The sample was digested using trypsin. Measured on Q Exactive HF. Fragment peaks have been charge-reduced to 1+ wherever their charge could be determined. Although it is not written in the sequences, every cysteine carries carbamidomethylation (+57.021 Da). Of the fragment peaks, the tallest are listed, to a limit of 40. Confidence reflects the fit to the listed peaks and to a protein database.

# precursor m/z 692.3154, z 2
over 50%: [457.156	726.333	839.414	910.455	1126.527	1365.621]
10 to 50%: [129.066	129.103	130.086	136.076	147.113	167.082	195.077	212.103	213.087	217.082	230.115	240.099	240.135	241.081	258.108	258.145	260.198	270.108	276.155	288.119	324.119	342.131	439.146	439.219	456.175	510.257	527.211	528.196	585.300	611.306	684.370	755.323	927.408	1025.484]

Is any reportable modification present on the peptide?
No.

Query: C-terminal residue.
Residue: lysine (K).

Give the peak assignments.
y1 +K 147.113; y2 +E 276.155; y3 +Y 439.219; y4 +A 510.257; y5 +T 611.306; y6 +D 726.333; y7 +I 839.414; y8 +A 910.455; y9 +D 1025.484; y10 +T 1126.527; b2 +QE 258.108; y1-H2O 129.103; y1-NH3 130.086; y2-H2O 258.145; b2-H2O 240.099; b2-NH3 241.081; b3-NH3 342.131; b4-H2O 456.175; b4-NH3 457.156; b5-H2O 527.211; b5-NH3 528.196; b7-H2O 755.323; b9-H2O 927.408; a2 230.115; int TD 217.082; int TDA-H2O 270.108; int TDA 288.119; immonium Y 136.076

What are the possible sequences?
QETDAIDTAYEK
Probability correct: 99%